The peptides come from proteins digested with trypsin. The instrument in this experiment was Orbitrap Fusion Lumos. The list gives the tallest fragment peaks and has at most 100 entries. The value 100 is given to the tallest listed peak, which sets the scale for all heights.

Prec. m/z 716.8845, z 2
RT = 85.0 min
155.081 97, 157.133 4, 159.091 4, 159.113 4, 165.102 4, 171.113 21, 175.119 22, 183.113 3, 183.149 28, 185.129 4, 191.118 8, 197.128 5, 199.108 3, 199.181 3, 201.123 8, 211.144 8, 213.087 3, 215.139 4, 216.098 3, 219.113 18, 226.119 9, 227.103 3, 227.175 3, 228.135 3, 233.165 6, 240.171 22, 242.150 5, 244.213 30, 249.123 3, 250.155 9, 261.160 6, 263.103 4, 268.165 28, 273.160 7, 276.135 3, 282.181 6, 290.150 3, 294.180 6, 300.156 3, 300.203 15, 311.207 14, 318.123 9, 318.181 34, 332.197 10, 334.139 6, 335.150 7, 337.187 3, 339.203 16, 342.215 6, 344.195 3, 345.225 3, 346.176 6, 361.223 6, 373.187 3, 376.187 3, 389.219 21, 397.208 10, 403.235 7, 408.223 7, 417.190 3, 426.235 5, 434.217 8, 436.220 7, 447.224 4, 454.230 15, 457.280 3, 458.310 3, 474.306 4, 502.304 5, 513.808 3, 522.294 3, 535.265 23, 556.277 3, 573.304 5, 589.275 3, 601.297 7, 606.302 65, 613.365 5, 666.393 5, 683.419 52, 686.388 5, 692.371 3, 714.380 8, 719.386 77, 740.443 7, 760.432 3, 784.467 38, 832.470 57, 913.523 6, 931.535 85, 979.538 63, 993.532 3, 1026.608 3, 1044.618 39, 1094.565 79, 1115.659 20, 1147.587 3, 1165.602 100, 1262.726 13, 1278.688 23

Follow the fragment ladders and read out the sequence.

A precursor at m/z 716.8845 with charge 2+ means a neutral mass of 1431.754 Da.

y ions read from the C-terminal end; the starting point is water plus a proton (19.018):
y1 175.119: +156.101 = R
y2 335.150: +160.031 = C(+57.02)
y3 434.217: +99.067 = V
y4 535.265: +101.048 = T
y5 606.302: +71.037 = A
y6 719.386: +113.084 = L/I
y7 832.470: +113.084 = L/I
y8 979.538: +147.068 = F
y9 1094.565: +115.027 = D
y10 1165.602: +71.037 = A
y11 1278.688: +113.086 = L/I
From the last y ion up to MH+: 154.07 = a gap (could be G + P, in either order)

Reading the b ions from the N-terminus, with a proton (1.007) as the start:
b2 155.081: +154.074 = a gap (could be G + P, in either order)
b3 268.165: +113.084 = L/I
b4 339.203: +71.038 = A
b5 454.230: +115.027 = D
b6 601.297: +147.067 = F
b7 714.380: +113.083 = L/I

These singly charged ions give only part of the sequence: <gap 154.074>LADFLLATVC(cam)R. Mass does not tell L from I, so L stands for either.

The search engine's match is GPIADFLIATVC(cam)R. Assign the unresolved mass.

GP weighs 154.074, for the gap of 154.074.
Calculated mass 1431.754 Da; observed 1431.754 Da.

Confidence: 99%
Fragment assignments:
1165.602 → y10
155.081 → b2
1094.565 → y9
719.386 → y6
606.302 → y5
979.538 → y8
832.470 → y7
268.165 → b3
183.149 → int(PI-CO)
1278.688 → y11
535.265 → y4
175.119 → y1
240.171 → a3
339.203 → b4
454.230 → b5
311.207 → a4
397.208 → int(PIAD)
250.155 → b3-H2O
318.123 → y2-NH3
201.123 → int(TV)
211.144 → int(PI)
714.380 → b7
434.217 → y3
408.223 → y7-NH3^2+
335.150 → y2
436.220 → b5-H2O
601.297 → b6
261.160 → int(FL)
233.165 → int(FL-CO)
282.181 → int(PIA)
334.139 → int(ADF)
573.304 → a6
686.388 → a7
426.235 → a5
157.133 → int(IA-CO)
185.129 → int(IA)
447.224 → int(IADF)
263.103 → int(DF)
183.113 → int(TV-H2O)
376.187 → int(DFL)
1147.587 → y10-H2O
227.175 → int(LI)
199.181 → int(LI-CO)
589.275 → y5-NH3
300.156 → int(IAD)
417.190 → y3-NH3